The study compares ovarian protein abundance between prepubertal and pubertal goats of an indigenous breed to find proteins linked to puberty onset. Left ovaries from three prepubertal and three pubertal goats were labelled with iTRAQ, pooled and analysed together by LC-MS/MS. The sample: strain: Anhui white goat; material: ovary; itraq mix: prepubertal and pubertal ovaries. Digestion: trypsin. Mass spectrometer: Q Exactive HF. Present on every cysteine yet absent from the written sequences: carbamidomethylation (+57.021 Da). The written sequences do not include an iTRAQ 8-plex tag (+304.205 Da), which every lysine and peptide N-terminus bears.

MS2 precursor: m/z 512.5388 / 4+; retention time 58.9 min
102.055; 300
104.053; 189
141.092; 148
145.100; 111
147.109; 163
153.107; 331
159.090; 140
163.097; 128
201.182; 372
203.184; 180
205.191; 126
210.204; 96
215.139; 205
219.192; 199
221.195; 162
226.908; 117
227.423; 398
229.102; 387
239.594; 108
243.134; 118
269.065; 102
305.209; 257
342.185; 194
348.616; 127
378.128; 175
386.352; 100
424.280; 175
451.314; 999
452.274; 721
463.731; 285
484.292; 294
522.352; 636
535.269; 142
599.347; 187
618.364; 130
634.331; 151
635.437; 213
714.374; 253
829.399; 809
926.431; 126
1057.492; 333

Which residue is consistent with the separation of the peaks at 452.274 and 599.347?
Gap of 147.073 observed, consistent with residue mass 147.068 for phenylalanine (F).

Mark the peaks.
y1	451.314
y2	522.352
y3	635.437
b1	452.274
b2	599.347
b3	714.374
b4	829.399
b6	1057.492
a1	424.280
int(LE-28)	215.139
int(PM)	229.102
int(LE)	243.134
int(PML)	342.185
int(FDD)	378.128
imm E	102.055
imm M	104.053
whole tag	305.209

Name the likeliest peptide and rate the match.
{"FFDDPMLLELAK": "99%"}

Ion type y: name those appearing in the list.
y1, y2 and y3.

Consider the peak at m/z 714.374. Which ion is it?
The ion b3 accounts for m/z 714.374: the first 3 residues (FFD), charge 1+.